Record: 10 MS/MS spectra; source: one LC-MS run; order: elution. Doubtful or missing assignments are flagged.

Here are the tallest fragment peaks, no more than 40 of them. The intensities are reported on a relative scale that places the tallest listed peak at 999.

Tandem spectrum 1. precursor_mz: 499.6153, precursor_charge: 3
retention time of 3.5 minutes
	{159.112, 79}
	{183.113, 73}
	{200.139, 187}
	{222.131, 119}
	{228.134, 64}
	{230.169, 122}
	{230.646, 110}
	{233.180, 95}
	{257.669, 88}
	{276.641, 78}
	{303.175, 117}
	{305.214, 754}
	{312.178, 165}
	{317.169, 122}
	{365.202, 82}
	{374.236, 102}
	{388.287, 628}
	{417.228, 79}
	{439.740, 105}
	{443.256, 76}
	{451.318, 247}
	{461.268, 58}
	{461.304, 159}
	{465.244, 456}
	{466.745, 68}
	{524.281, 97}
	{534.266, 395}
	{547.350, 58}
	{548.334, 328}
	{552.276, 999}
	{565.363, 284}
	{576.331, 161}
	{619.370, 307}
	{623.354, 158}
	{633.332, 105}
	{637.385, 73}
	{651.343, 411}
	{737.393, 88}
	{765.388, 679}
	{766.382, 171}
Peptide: not identified

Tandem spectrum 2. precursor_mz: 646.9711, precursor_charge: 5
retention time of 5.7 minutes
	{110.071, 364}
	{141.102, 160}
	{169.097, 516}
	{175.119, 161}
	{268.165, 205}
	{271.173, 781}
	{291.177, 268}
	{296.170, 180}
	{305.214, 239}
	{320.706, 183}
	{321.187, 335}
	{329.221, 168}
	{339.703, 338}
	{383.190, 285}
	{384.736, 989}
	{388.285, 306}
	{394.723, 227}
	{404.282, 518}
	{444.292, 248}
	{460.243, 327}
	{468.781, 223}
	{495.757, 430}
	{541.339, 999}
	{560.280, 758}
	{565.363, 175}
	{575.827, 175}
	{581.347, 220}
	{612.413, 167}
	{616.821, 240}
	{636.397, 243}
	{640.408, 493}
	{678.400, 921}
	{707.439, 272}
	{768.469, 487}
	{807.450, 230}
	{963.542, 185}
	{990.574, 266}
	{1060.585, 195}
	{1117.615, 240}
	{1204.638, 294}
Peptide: [+304.2071]-VHVQPAVDTSGVK[+304.2071]VSGPGVEPHGVLR via the M+1 peak
Match confidence: 0.99
Peaks accounted for: 541.339 b2 | 384.736 b4++ | 678.400 y6 | 271.173 b2++ | 404.282 b1 | 169.097 int(PA) | 640.408 b3 | 768.469 b4 | 110.071 imm(H) | 339.703 y6++ | 1204.638 y12 | 383.190 int(PAVD) | 291.177 y5++ | 444.292 y4 | 1117.615 y11 | 305.214 whole tag | 807.450 y7 | 468.781 b6++ | 581.347 y5 | 268.165 int(PAV) | 1060.585 y10 | 963.542 y9 | 320.706 b3++ | 575.827 b8++ | 612.413 a3 | 175.119 y1 | 141.102 int(PA-CO)

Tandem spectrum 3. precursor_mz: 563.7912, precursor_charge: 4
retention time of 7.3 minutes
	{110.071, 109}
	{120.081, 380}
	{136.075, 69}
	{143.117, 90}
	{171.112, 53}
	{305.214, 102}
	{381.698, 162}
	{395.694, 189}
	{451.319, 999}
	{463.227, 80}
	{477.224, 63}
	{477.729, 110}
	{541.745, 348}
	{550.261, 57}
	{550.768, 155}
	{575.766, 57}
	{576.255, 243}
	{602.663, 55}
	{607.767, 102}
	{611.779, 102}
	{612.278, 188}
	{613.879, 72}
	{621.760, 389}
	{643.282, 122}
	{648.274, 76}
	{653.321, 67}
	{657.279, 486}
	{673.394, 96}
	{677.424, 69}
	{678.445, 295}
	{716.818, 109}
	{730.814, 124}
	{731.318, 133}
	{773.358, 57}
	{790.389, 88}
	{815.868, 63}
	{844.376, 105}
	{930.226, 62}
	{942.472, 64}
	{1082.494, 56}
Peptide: [+304.2071]-TC[+57.0215]SHYEC[+57.0215]AFLGGLK[+304.2071] via the M+1 peak
Match confidence: 0.99
Peaks accounted for: 451.319 y1 | 657.279 b8++ | 621.760 b7++ | 120.081 imm(F) | 541.745 b6++ | 678.445 y4 | 395.694 b4++ | 731.318 b9++ iso1 | 730.814 b9++ | 477.729 b5++ iso1 | 110.071 imm(H) | 844.376 b12++ | 305.214 whole tag | 143.117 int(LG-CO) | 790.389 b4 | 648.274 b8-H2O++ | 136.075 imm(Y) | 653.321 b3 | 815.868 b11++ | 477.224 b5++ | 1082.494 b6 | 171.112 int(LG)

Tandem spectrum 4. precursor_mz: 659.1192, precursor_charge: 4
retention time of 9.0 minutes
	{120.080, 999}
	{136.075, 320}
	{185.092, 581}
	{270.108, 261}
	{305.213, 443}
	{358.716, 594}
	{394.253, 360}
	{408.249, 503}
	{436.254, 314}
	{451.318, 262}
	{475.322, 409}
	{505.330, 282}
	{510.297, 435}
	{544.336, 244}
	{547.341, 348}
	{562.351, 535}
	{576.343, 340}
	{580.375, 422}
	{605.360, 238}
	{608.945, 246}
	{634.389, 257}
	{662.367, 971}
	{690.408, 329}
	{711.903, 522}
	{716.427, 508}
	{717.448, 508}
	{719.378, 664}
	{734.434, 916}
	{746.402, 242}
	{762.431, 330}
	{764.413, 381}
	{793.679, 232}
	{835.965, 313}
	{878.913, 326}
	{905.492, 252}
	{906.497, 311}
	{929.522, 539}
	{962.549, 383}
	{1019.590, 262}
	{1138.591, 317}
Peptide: [+304.2071]-TVGATVEFTVGDK[+304.2071]PVSNFR via the M+1 peak
Match confidence: 0.99
Peaks accounted for: 120.080 imm(F) | 662.367 y9++ | 734.434 b5 | 719.378 y6 | 562.351 b3 | 711.903 y10++ | 716.427 b5-H2O | 305.213 whole tag | 962.549 b7 | 576.343 y7++ | 762.431 y11++ | 835.965 y12++ | 505.330 b2 | 544.336 b3-H2O | 605.360 int(GDK[+304.2071])

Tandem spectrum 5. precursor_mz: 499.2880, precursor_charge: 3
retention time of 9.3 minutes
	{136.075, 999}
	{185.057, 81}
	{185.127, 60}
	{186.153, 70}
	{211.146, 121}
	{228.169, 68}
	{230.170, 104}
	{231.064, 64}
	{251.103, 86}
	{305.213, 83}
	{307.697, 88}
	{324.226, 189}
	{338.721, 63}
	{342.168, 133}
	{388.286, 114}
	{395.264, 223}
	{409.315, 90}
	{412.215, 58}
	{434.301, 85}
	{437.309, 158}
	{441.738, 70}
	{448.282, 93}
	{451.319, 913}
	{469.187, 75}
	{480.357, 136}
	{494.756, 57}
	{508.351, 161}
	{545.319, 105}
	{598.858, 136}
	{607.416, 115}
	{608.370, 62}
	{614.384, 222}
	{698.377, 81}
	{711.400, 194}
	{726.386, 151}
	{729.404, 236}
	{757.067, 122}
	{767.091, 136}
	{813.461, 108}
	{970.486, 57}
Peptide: LPLLAVC[+57.0215]DYK[+304.2071]
Match confidence: 0.99
Peaks accounted for: 136.075 imm(Y) | 451.319 y1 | 729.404 y3 | 395.264 int(PLLA) | 614.384 y2 | 711.400 y3-H2O | 324.226 b3 | 508.351 b5 | 437.309 b4 | 480.357 a5 | 211.146 b2 | 607.416 b6 | 409.315 a4 | 307.697 y2++ | 434.301 y1-NH3 | 305.213 whole tag | 185.127 int(LA) | 970.486 y5-H2O | 494.756 y5++

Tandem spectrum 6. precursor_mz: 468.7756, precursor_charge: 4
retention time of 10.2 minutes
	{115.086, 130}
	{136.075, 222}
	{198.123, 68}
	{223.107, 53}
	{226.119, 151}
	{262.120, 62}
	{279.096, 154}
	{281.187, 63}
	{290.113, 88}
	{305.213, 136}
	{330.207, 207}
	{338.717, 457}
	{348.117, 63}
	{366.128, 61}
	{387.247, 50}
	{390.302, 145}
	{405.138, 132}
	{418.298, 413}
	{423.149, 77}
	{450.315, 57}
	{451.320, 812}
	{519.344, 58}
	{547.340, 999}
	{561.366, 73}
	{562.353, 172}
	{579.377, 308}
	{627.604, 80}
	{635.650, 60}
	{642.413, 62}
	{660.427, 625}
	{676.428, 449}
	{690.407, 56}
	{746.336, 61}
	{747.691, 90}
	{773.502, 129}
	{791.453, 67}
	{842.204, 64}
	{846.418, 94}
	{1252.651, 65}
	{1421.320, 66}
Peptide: [+304.2071]-IELLGSYDPQK[+304.2071] via the M+1 peak
Match confidence: 0.99
Peaks accounted for: 547.340 b2 | 451.320 y1 | 660.427 b3 | 338.717 y3++ | 676.428 y3 | 418.298 b1 | 579.377 y2 | 136.075 imm(Y) | 330.207 y3-NH3++ | 562.353 y2-NH3 | 279.096 int(YD) | 226.119 int(PQ) | 390.302 a1 | 305.213 whole tag | 773.502 b4 | 423.149 int(GSYD) | 561.366 y2-H2O | 198.123 int(PQ-CO) | 791.453 y4 | 348.117 int(SYD-H2O) | 642.413 b3-H2O | 366.128 int(SYD) | 519.344 a2

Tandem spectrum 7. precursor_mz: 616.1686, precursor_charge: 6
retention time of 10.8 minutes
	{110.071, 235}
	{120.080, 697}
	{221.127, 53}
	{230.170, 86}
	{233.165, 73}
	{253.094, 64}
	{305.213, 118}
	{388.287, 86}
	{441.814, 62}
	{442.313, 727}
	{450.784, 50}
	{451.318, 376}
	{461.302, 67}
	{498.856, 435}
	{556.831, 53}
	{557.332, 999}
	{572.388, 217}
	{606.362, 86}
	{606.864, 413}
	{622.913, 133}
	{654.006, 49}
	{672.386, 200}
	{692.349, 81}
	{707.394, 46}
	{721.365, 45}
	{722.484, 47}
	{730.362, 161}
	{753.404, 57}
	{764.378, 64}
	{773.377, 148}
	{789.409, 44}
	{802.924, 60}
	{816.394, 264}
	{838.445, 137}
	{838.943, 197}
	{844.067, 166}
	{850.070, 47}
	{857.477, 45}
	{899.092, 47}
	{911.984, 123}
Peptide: [+304.2071]-LVRPEVDVMC[+57.0215]TAFHDNEETFLK[+304.2071]K[+304.2071] via the M+1 peak
Match confidence: 0.99
Peaks accounted for: 557.332 b7++ | 442.313 y2++ | 120.080 imm(F) | 498.856 y3++ | 606.864 b8++ | 451.318 y1 | 816.394 b18+++ | 110.071 imm(H) | 572.388 y4++ | 672.386 b9++ | 838.943 b12++ iso1 | 730.362 b16+++ | 773.377 b17+++ | 838.445 b12++ | 622.913 y5++ | 911.984 b13++ | 305.213 whole tag | 692.349 b15+++ | 253.094 int(HD) | 802.924 b11++ | 654.006 b14+++ | 899.092 b20+++ | 850.070 b19+++ | 857.477 y9-H2O++

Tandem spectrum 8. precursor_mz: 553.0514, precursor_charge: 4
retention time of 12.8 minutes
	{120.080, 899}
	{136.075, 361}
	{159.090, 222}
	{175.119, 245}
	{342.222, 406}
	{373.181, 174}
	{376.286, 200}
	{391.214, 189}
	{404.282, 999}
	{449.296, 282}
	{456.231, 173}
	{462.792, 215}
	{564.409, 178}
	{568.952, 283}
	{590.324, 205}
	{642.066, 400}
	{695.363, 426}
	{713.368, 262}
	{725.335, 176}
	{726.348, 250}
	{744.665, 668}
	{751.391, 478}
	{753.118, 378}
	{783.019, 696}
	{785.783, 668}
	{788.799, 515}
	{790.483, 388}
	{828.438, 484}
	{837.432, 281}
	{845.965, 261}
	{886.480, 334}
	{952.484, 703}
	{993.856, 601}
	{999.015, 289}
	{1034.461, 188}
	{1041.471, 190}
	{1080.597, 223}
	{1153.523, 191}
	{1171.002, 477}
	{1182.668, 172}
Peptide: [+304.2071]-VPLSQLLTSEDMTVSQR via the M+1 peak
Match confidence: 0.65
Other possibilities: other 0.35
Peaks accounted for: 404.282 b1 | 175.119 y1 | 590.324 y5 | 376.286 a1 | 1153.523 y10 | 1034.461 y9-H2O | 373.181 y3-NH3

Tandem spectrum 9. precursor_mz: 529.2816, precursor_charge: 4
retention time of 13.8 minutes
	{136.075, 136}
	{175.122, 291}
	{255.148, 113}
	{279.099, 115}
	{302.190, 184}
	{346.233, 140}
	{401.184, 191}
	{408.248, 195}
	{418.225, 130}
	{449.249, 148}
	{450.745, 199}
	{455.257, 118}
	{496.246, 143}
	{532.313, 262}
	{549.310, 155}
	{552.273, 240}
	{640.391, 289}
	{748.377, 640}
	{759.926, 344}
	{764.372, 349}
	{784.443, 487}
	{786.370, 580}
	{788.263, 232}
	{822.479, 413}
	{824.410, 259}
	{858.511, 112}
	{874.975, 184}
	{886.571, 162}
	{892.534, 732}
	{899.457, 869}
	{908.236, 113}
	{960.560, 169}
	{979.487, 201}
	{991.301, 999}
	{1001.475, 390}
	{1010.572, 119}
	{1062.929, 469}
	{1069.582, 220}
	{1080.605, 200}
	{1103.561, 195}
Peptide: unknown

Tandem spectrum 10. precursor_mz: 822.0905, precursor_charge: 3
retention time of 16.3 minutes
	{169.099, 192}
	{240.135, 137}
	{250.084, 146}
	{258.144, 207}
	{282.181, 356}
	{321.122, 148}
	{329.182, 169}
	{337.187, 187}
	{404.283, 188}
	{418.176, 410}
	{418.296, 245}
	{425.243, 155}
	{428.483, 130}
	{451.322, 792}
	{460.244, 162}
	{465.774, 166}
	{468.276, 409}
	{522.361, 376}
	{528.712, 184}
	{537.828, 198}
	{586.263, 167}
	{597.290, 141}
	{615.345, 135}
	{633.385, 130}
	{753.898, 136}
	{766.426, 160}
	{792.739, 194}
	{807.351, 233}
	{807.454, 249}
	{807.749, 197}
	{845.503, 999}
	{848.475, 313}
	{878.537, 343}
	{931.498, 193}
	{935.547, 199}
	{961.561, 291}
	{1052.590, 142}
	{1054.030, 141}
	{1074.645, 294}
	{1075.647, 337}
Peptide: [+304.2071]-FVDVLGLEEESLGSVPAPAC[+57.0215]A
Match confidence: 0.80
Other possibilities: other 0.20
Peaks accounted for: 418.176 y4 | 878.537 b5 | 935.547 b6 | 586.263 y6 | 321.122 y3 | 250.084 y2

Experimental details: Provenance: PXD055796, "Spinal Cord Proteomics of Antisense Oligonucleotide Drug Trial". This one is from Homo sapiens. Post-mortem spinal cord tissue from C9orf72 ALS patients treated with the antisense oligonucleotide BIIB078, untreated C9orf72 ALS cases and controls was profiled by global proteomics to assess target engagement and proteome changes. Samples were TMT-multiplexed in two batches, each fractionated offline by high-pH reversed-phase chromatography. Sample conditions: run type: fraction series; material: spinal cord tissue; extract: high-pH reversed-phase peptide fraction; fraction: 05. The peptides come from proteins digested with trypsin. Measured on Orbitrap Astral (HCD).